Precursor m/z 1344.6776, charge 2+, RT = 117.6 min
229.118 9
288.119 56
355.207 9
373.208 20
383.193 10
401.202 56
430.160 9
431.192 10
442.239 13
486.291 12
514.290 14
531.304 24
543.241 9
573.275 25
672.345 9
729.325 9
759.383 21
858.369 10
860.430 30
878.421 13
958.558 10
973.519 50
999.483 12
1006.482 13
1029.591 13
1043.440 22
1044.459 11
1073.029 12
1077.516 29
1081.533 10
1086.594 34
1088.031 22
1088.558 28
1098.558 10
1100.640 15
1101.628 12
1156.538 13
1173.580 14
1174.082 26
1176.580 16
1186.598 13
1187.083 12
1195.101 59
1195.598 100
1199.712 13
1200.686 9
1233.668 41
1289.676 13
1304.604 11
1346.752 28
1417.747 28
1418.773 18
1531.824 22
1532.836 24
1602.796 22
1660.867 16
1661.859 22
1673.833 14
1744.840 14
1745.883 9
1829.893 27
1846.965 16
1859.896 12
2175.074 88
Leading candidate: TADLIPAFDAAGQQLVAQMTDWGLR - 99%
Modifications: none; Molecular formula: C119H186N32O37S; Monoisotopic mass: 2687.3377 Da; Precursor mass error: +1.1 ppm; Share of listed intensity explained: 34%; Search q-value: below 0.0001; Protein match: ABC-type transport auxiliary lipoprotein component domain-containing protein (Pden_2314, A1B4G1); Taxon: Paracoccus denitrificans; Neutral mass: 2687.341 Da; Residues the ladder does not order: T1-D3, P6-F8, D9-A10, G12-Q13, M19-D21, W22-R25
Labelled peaks:
229.118 9 ?
288.119 56 b3
355.207 9 ?
373.208 20 a4
383.193 10 b4-H2O
401.202 56 b4
430.160 9 ?
431.192 10 PAFD internal
442.239 13 ?
486.291 12 a5
514.290 14 b5
531.304 24 y4
543.241 9 ?
573.275 25 ?
672.345 9 ?
729.325 9 ?
759.383 21 ?
858.369 10 ?
860.430 30 ?
878.421 13 y7
958.558 10 ?
973.519 50 ?
999.483 12 ?
1006.482 13 y8
1029.591 13 ?
1043.440 22 ?
1044.459 11 ?
1073.029 12 ?
1077.516 29 y9
1081.533 10 ?
1086.594 34 ?
1088.031 22 y20++
1088.558 28 ?
1098.558 10 ?
1100.640 15 ?
1101.628 12 ?
1156.538 13 ?
1173.580 14 ?
1174.082 26 ?
1176.580 16 y10
1186.598 13 ?
1187.083 12 ?
1195.101 59 ?
1195.598 100 ?
1199.712 13 ?
1200.686 9 ?
1233.668 41 ?
1289.676 13 y11
1304.604 11 ?
1346.752 28 ?
1417.747 28 y12
1418.773 18 ?
1531.824 22 ?
1532.836 24 ?
1602.796 22 y14
1660.867 16 ?
1661.859 22 ?
1673.833 14 y15
1744.840 14 ?
1745.883 9 ?
1829.893 27 ?
1846.965 16 ?
1859.896 12 y17
2175.074 88 y20

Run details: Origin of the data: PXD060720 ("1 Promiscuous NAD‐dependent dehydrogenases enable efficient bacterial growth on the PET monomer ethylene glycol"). Material from Paracoccus denitrificans SD1 was analysed. Conditions of this sample: material: cells. Digest: trypsin. How were the spectra acquired? On Orbitrap Exploris 480, using HCD.